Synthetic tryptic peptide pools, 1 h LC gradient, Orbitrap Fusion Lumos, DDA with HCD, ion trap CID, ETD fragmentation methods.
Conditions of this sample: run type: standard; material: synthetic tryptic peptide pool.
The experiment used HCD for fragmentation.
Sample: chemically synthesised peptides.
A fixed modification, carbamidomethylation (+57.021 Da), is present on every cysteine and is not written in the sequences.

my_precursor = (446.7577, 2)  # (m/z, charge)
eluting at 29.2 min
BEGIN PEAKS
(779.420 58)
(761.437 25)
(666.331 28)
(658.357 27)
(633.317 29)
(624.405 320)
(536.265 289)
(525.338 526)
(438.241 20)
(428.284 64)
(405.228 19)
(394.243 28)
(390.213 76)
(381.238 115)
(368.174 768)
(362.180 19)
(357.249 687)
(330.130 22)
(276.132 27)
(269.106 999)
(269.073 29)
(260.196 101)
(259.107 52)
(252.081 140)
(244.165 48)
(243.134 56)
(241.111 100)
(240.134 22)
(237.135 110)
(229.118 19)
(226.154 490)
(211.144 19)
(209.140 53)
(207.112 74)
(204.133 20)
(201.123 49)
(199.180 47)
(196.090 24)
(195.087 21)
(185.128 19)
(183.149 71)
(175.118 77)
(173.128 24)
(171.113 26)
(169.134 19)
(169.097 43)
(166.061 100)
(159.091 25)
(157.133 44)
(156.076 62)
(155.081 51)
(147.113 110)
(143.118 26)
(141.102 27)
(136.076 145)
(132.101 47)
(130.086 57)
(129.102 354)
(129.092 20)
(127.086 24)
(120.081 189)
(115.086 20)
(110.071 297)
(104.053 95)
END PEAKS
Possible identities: {"MHVPAPKL": 0.99}
Elemental formula: C41H69N11O9S; Calculated mass: 891.5000 Da; Error: +0.9 ppm; Matched intensity: 69%; Bonds covered: 7 of 7; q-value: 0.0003; Precursor neutral mass: 891.501 Da; Cleavage: one end was not made by the enzyme; Residues the ladder does not order: none
Identified fragments: 269.11 b2+ | 368.17 b3+ | 357.25 y3+ | 525.34 y5+ | 226.15 PK internal | 624.41 y6+ | 110.07 imm H | 536.27 b5+ | 381.24 y7++ | 237.14 HV internal | 260.20 y2+ | 241.11 a2+ | 104.05 imm M | 428.28 y4+ | 209.14 HV-CO internal | 132.10 y1+ | 169.10 PA internal | 633.32 b6+ | 394.24 PAPK internal | 141.10 PA-CO internal | 438.24 p-NH3++ | 405.23 HVPA internal